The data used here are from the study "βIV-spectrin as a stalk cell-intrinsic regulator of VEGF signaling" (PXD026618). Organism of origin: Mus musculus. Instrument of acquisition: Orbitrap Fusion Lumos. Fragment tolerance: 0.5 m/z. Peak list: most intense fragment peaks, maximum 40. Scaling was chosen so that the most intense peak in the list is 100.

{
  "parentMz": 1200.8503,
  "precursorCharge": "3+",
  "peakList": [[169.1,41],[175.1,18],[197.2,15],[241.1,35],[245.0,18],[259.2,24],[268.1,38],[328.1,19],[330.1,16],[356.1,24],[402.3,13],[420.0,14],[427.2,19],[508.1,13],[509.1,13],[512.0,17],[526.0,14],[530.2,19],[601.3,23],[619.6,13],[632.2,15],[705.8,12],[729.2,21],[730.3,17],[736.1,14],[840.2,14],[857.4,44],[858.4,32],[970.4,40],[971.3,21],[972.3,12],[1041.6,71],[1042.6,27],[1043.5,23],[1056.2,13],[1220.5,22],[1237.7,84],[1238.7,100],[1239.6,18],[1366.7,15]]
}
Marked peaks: no assignments
Assignment: unknown